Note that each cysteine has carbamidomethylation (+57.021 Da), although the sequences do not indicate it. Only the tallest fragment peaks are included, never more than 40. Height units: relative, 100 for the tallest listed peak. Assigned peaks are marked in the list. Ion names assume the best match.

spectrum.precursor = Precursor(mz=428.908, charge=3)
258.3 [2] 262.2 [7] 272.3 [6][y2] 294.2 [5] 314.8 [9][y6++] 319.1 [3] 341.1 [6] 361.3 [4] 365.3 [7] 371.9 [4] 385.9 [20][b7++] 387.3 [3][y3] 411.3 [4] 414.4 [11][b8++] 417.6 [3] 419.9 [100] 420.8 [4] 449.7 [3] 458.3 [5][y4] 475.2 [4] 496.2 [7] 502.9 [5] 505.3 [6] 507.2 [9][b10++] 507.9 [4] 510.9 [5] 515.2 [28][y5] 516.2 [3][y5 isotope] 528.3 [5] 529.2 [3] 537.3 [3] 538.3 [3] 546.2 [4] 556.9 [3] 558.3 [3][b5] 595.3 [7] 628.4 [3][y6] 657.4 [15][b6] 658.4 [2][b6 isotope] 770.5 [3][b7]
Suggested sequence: KQVAMVIGADPR
Certainty: very high
Elemental formula: C55H97N17O16S
Order not fixed by the main ion series: K1-M5, P11-R12

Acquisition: The specimen is from Magallana gigas. Sample details: material: gill mitochondria; extract: phosphoprotein-enriched mitochondrial proteins. Protease used: trypsin. Fragments were measured at unit resolution, so match them within 0.5 m/z.